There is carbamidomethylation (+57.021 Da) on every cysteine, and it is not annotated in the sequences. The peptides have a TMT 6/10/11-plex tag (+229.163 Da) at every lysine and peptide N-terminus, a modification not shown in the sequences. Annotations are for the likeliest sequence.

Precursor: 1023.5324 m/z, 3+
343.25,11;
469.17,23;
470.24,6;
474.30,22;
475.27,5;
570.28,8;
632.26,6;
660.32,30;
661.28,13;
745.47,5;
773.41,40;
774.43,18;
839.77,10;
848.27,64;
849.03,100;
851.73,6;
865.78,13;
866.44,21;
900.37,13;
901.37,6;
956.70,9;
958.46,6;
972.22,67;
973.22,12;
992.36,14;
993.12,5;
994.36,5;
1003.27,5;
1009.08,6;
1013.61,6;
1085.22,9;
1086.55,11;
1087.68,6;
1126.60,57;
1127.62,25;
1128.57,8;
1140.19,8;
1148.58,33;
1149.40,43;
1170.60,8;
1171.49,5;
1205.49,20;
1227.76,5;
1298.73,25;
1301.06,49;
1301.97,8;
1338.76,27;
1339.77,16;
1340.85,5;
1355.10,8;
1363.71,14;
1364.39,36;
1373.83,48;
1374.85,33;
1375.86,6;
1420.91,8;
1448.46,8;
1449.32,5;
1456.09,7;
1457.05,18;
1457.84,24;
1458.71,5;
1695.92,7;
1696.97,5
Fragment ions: 469.17 = y3 +YMR | 900.37 = y8 | 1013.61 = y9 +L | 1126.60 = y10 +L | 1338.76 = y12 +PD | 1695.92 = y13 +K | 848.27 = y13^2 | 956.70 = y15^2 +TD | 992.36 = y16^2 +A | 1148.58 = y19^2 +PSE | 1363.71 = y22^2 +MWL | 343.25 = b1 +I | 474.30 = b2 +M | 660.32 = b3 +W | 773.41 = b4 +L | 1086.55 = b7 +PSE | 1373.83 = b10 +ATD | 866.44 = b11^2 +K | 972.22 = b13^2 +PD | 1085.22 = b15^2 +LL | 1301.06 = b20^2 | 745.47 = a4 | 839.77 = y13-H2O^2 or y13-NH3^2 | 1205.49 = y20^2 or b18-H2O^2 | 470.24 = y3+i | 475.27 = b2+i | 661.28 = b3+i | 774.43 = b4+i | 901.37 = y8+i | 1087.68 = b7+i | 1127.62 = y10+i | 1339.77 = y12+i | 1374.85 = b10+i | 1696.97 = y13+i
Interpretation: IMWLPSEATDKPDLLGTTGDYMR - 0.99
Formula: C131[13C]8H220N30[15N]2O41S2; Calculated monoisotopic mass: 3067.5764 Da; Error: -0.3 ppm; Explained intensity: 64%; Cleavages seen: 12 of 22; Protein match: WD40 repeat protein (PAPYR_5930, A0ABQ8UIX0); Location: 144-166; Precursor neutral mass: 3067.575 Da; Residues whose order the peaks leave open: P5-E7, T9-D10, P12-D13, G16-D20, Y21-R23

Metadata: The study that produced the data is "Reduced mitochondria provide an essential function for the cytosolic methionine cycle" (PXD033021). The material is from Paratrimastix pyriformis. Experimental condition: material: cells; tmt channels: differential centrifugation subcellular fractions (LOPIT). Proteins were subjected to digestion with trypsin. Instrument: Orbitrap Fusion; fragmentation: CID. Fragment m/z values are accurate only to about 0.5.